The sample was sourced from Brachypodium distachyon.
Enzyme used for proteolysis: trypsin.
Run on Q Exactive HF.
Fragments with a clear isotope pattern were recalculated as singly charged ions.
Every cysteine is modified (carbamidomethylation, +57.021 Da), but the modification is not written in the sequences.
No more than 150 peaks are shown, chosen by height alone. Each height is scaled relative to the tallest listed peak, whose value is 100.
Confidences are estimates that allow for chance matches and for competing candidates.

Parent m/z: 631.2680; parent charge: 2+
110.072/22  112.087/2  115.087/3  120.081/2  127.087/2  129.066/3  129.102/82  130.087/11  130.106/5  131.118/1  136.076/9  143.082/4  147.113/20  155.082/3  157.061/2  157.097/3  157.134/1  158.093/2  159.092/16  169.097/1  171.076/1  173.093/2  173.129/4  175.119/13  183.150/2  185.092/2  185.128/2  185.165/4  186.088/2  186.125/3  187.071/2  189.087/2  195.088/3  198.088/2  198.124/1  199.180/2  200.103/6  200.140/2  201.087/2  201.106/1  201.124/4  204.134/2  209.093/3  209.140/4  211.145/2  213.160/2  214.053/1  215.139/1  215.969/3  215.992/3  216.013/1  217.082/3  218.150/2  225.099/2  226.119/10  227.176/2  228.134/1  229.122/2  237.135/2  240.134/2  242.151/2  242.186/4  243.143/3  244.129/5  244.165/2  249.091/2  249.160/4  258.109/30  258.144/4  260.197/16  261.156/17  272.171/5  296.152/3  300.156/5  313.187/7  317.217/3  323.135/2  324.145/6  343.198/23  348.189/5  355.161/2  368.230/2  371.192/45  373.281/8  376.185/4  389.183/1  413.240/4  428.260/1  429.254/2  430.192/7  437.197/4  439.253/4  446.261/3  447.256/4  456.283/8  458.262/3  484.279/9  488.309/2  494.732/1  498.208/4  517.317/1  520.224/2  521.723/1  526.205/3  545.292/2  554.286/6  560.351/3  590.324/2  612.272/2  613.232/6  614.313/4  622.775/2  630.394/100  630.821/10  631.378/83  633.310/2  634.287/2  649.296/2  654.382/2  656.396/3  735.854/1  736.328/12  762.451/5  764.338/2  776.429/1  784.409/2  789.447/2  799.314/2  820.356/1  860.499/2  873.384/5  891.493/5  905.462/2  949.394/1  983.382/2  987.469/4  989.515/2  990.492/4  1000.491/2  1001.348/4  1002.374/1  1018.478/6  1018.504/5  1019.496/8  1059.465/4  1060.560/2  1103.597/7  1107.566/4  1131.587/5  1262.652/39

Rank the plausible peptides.
SDWHSCLDNK, probability 99%

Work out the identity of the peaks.
147.11 y(1), 261.16 y(2), 376.19 y(3), 649.30 y(5), 736.33 y(6), 873.38 y(7), 437.20 y(7)++, 1059.47 y(8), 526.21 b(4), 613.23 b(5), 129.10 y(1)-H2O, 130.09 y(1)-NH3, 243.14 y(2)-H2O, 244.13 y(2)-NH3, 521.72 y(8)-NH3++, 498.21 a(4), 110.07 H immonium, 159.09 W immonium, 130.11 y(1)-H2O M+1

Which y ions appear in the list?
y1, y2, y3, y5, y6, y7 and y8.

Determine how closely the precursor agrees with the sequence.
Using the theoretical m/z of 631.2669, one obtains an error of +1.7 ppm.

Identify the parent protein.
Aconitate hydratase (LOC100838918, A0A0Q3F6L1), residues 478 to 487.

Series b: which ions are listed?
b4 and b5.